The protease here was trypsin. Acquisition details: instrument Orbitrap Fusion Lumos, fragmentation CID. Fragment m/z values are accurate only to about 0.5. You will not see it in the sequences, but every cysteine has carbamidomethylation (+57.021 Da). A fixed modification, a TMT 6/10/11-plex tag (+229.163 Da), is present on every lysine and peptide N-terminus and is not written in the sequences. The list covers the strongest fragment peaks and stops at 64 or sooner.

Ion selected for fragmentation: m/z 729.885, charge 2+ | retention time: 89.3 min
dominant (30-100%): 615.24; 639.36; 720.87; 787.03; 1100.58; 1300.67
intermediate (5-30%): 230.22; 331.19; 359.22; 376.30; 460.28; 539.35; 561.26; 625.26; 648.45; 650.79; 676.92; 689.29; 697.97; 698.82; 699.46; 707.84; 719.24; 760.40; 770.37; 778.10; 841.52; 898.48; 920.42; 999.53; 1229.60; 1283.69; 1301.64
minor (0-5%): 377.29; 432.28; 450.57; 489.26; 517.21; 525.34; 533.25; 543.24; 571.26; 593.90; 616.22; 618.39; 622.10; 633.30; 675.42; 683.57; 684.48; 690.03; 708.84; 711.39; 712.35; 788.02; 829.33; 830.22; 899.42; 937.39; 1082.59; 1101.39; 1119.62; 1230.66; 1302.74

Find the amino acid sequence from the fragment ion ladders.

With a charge of 2+, the precursor at m/z 729.885 amounts to 1457.755 Da as a neutral molecule.

Stepping through the y ions from the C-terminus, beginning from water plus a proton (19.018):
y2 539.35: +520.33 = a gap, perhaps K(+229.16) + Y
y3 699.46: +160.11 = C(+57.02)
y4 770.37: +70.91 = A
y5 841.52: +71.15 = A
y6 898.48: +56.96 = G
y7 999.53: +101.05 = T
y8 1100.58: +101.05 = T
From: last y ion; to: whole peptide (MH+); difference: 358.18 = E with the terminal +229.16

b ions, from the N-terminus, starting at a proton (1.007):
b1 359.22: +358.21 = E with the terminal +229.16
b2 460.28: +101.06 = T
b3 561.26: +100.98 = T
b4 618.39: +57.13 = G
b5 689.29: +70.90 = A
b6 760.40: +71.11 = A
b7 920.42: +160.02 = C(+57.02)
Last b ion to whole peptide (MH+, less water): 520.33 = a gap, perhaps K(+229.16) + Y

These singly charged ions give only part of the sequence: ETTGAAC<gap 520.33>.

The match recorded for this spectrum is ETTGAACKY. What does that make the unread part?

Gap 520.33 -> K(tmt)Y (520.321)
Whole peptide: calculated 1457.759 Da, measured 1457.755.

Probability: 99%
Fragment matches:
331.19,a1
359.22,b1
432.28,a2
460.28,b2
533.25,a3
539.35,y2
543.24,b3-H2O
561.26,b3
618.39,b4
639.36,b8 2+
689.29,b5
699.46,y3
720.87,precursor-H2O 2+
760.40,b6
770.37,y4
841.52,y5
898.48,y6
899.42,y6 13C
920.42,b7
999.53,y7
1082.59,y8-H2O
1100.58,y8
1101.39,y8 13C